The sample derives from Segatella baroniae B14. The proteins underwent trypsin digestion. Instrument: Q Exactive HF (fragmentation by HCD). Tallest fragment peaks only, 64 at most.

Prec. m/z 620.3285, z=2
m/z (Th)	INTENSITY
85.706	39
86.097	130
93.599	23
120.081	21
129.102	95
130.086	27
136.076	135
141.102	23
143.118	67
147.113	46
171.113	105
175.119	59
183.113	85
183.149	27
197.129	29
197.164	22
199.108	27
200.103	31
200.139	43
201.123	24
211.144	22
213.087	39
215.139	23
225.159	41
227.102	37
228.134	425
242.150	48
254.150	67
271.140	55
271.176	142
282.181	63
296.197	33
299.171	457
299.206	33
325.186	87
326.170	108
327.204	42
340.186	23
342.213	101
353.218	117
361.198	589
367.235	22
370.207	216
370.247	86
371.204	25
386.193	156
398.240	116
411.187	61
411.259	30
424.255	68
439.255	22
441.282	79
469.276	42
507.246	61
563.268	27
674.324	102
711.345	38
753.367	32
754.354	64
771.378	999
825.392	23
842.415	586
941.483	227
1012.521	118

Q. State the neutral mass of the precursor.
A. M = (m/z − 1.00728) × 2 = 1238.642 Da.

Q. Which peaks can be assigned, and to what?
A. y6 at 771.378, y2 at 361.198, y7 at 842.415, b4 at 299.171, b3 at 228.134, y8 at 941.483, y6^2 at 386.193, a4 at 271.176, y9 at 1012.521, b5 at 398.240, int. VA at 171.113, y5 at 674.324, a5 at 370.247, a6 at 441.282, int. VA-28 at 143.118, y6-17 at 754.354, int. PPTD at 411.187, y1 at 175.119, int. AVA at 242.150, a3 at 200.139, b6 at 469.276, int. GVAV at 327.204, y6-18 at 753.367, int. PT at 199.108, y7-17 at 825.392

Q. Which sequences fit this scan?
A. AGVAVAPPTDWR (0.99)

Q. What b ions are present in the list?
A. b3, b4, b5 and b6.

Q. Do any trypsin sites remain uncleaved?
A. The peptide contains none.